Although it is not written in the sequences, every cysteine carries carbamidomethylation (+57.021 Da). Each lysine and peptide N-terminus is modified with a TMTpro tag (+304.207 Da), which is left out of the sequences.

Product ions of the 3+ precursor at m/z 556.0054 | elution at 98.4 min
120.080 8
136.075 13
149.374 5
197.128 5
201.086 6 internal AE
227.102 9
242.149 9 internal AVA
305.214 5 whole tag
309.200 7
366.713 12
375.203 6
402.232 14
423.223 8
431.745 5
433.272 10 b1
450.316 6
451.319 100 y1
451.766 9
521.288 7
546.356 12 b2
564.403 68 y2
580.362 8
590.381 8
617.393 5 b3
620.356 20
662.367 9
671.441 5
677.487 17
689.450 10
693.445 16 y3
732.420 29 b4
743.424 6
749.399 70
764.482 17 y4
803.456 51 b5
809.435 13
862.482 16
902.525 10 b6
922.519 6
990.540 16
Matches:
1) QLADAVAELK 99%
Mods: only the fixed ones | Elemental formula: C62[13C]14H130N14[15N]4O22 | Theoretical neutral mass: 1664.9958 Da | Intensity explained: 51% | Bond coverage: 9 of 9 | Protein: Tax1-binding protein 1 (TAX1BP1, Q86VP1) | Location: 404-413 | Taxon: Homo sapiens | Observed mass: 1664.994 Da | Stretches of unproven order: none

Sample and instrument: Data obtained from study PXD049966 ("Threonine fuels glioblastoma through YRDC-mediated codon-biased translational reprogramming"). Taxon: Homo sapiens. Recorded for this sample: strain: GSC456; material: glioblastoma stem cells; health: glioblastoma; fraction: 04. Proteolytic enzyme: trypsin. The instrument in this experiment was Orbitrap Fusion Lumos; ions were fragmented by HCD.